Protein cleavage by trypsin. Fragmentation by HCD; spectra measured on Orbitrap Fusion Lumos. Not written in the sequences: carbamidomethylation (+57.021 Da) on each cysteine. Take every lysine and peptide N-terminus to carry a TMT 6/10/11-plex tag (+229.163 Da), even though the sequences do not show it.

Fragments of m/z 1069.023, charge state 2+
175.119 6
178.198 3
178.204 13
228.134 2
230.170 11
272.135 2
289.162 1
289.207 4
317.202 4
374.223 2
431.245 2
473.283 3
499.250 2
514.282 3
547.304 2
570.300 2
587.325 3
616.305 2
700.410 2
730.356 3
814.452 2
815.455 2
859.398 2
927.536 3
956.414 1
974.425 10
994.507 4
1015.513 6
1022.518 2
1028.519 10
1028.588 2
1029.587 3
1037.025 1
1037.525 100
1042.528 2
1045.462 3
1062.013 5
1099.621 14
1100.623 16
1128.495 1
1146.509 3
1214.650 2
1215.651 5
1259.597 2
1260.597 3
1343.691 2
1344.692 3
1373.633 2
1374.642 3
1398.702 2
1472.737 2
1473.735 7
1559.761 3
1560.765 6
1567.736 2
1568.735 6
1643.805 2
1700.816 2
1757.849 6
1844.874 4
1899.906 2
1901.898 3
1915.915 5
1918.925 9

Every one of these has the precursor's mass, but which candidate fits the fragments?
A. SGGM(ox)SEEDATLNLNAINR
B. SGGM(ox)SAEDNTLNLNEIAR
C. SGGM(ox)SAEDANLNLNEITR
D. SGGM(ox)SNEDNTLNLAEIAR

The answer is A. Matched b and y ions: 16 for A, 6 for B, 6 for C and 6 for D.

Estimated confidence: 99%
Fragment ions: 175.119 = y1; 230.170 = cleaved tag; 272.135 = y2-NH3; 289.162 = y2; 289.207 = a1; 317.202 = b1; 374.223 = b2; 431.245 = b3; 473.283 = y4; 514.282 = b4-CH4SO; 570.300 = y5-NH3; 587.325 = y5; 700.410 = y6; 730.356 = b6-CH4SO; 814.452 = y7; 859.398 = b7-CH4SO; 927.536 = y8; 974.425 = b8-CH4SO; 1028.588 = y9; 1037.025 = p-CH4SO^2; 1045.462 = b9-CH4SO; 1099.621 = y10; 1100.623 = y10 iso1; 1146.509 = b10-CH4SO; 1214.650 = y11; 1259.597 = b11-CH4SO; 1260.597 = b11-CH4SO iso1; 1343.691 = y12; 1344.692 = y12 iso1; 1373.633 = b12-CH4SO; 1374.642 = b12-CH4SO iso1; 1472.737 = y13; 1559.761 = y14